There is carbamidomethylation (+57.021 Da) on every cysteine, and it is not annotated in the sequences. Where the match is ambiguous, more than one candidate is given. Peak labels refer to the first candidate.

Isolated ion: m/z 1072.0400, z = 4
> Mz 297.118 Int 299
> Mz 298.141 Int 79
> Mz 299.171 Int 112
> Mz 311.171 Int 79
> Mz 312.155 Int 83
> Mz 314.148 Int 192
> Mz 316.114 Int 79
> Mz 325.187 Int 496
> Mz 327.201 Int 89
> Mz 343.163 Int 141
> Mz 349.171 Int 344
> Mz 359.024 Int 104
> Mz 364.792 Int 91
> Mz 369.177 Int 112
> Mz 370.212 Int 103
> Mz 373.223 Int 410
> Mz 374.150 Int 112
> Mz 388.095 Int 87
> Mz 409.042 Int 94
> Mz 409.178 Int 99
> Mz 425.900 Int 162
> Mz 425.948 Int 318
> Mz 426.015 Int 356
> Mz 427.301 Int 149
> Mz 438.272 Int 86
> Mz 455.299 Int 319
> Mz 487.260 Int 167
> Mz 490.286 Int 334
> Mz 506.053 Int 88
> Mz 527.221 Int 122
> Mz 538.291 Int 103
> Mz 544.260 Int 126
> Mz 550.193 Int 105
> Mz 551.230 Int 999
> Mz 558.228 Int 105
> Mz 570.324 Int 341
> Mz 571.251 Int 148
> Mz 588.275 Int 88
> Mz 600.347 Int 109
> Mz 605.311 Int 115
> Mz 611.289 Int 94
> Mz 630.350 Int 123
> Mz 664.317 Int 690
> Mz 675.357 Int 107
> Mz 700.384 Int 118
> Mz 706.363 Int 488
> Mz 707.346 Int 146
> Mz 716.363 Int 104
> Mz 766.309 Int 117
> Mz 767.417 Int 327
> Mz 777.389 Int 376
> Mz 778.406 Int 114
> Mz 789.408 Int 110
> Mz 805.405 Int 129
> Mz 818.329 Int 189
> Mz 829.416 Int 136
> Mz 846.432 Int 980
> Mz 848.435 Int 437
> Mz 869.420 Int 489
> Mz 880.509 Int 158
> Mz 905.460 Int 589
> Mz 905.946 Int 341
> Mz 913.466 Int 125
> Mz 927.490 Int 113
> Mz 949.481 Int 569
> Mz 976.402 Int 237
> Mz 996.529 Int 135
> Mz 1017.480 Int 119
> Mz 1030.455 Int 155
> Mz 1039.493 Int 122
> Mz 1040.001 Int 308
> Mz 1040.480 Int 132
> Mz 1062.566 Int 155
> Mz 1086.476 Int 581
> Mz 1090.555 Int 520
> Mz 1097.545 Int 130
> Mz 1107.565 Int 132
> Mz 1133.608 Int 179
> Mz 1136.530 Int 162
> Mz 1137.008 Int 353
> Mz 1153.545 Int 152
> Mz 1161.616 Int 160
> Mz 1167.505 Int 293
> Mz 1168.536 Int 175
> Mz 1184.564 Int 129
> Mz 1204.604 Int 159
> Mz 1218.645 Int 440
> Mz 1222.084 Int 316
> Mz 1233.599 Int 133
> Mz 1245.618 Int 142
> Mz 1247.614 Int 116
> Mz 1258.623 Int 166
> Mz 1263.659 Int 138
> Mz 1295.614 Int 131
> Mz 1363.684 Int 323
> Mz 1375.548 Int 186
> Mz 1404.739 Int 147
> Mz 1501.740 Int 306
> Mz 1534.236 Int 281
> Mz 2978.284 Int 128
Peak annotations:
* 349.171 = y3
* 551.230 = y5
* 664.317 = y6
* 777.389 = y7
* 848.435 = y8
* 949.481 = y9
* 1062.566 = y10
* 1133.608 = y11
* 1363.684 = y13
* 1534.236 = y27²⁺
* 455.299 = b4
* 570.324 = b5
* 846.432 = b7
* 1090.555 = b9
* 1218.645 = b10
* 1245.618 = b32³⁺
* 325.187 = b3-NH3
* 438.272 = b4-NH3
* 829.416 = b7-NH3
* 427.301 = a4
* 327.201 = internal VNI
* 343.163 = internal NID
* 373.223 = internal PFK
Match: KVNIDFEPFKPIN[+0.9840]TSLYLCDNKFHTEALTALLSDDSK [possible, 45%]; else KVNIDFEPFKPINTSLYLCDN[+0.9840]KFHTEALTALLSDDSK [unlikely, 35%]; else KVNIDFEPFKPINTSLYLCDNKFHTEALTALLSDDSK selected as M+1 [unlikely, 5%]
Source protein: Eukaryotic peptide chain release factor subunit 1 (ETF1, P62495); Position in protein: 109-145; Taxon: Homo sapiens

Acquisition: In terms of species, the sample is from Homo sapiens. Sample details: material: eutopic endometrial stromal cells; method: SILAC spike-in standard, Q Exactive LC-MS/MS. The proteins underwent trypsin digestion. For these spectra the fragmentation method was HCD.